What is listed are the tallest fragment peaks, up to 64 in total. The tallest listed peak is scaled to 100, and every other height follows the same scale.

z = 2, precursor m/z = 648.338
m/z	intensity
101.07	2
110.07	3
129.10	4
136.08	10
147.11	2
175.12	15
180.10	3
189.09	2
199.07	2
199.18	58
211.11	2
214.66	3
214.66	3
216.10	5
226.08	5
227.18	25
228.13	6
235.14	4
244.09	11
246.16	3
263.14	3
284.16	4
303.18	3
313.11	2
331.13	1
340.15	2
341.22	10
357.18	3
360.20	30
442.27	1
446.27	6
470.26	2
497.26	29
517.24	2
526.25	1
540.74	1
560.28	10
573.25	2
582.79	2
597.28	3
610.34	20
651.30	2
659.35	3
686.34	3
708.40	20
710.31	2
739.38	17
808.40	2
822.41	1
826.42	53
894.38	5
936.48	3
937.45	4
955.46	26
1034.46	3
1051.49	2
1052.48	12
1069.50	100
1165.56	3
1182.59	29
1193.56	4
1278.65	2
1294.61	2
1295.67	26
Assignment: ILNESELHGQR, 0.99
Modifications: none; Molecular formula: C54H90N18O19; Theoretical neutral mass: 1294.6630 Da; Bond coverage: 10 of 10; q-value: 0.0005; Observed mass: 1294.661 Da
Identified fragments: Q immonium 101.07, H immonium 110.07, y1 175.12, a2 199.18, internal-NE-CO 216.10, internal-NE-H2O 226.08, b2 227.18, internal-LN 228.13, internal-NE 244.09, y2 303.18, internal-NES-H2O 313.11, internal-NES 331.13, b3 341.22, internal-LNE 357.18, y3 360.20, a4 442.27, b4 470.26, y4 497.26, y9-H2O 2+ 526.25, y10-H2O 2+ 582.79, y5 610.34, b6 686.34, y6 739.38, y7-H2O 808.40, y7 826.42, b8 936.48, y8-H2O 937.45, y8 955.46, y9-H2O 1051.49, y9-NH3 1052.48, y9 1069.50, y10-NH3 1165.56, y10 1182.59, precursor 1295.67

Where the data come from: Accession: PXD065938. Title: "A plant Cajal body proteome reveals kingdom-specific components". Sample origin: Nicotiana benthamiana. Digestion of the proteins employed trypsin. Fragment peaks have been charge-reduced to 1+ wherever their charge could be determined.